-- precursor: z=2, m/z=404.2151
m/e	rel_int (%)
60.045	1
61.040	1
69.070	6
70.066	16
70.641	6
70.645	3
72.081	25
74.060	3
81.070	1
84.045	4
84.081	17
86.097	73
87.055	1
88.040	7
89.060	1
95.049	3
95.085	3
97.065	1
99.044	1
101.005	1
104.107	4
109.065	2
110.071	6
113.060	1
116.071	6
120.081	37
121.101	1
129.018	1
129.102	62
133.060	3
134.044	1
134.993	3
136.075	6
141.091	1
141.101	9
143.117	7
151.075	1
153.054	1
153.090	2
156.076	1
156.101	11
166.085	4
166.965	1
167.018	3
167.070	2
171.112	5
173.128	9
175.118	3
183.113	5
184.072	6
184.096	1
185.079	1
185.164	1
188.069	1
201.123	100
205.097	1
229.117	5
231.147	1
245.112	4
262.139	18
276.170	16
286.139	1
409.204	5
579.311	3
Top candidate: no reliable match
Measured neutral mass: 806.416 Da

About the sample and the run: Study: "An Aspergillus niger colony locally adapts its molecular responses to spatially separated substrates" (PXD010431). Species sampled: Aspergillus niger. The study asks whether a single Aspergillus niger colony adapts its molecular responses locally when different parts of it grow on spatially separated carbon substrates (glucose, wheat bran, sugar beet pulp). Colony sections were profiled by transcriptomics, proteomics and metabolomics; this dataset holds a proteomics run. The sample: extract: tryptic peptides. Digestion of the proteins employed trypsin. Instrument used: Q Exactive.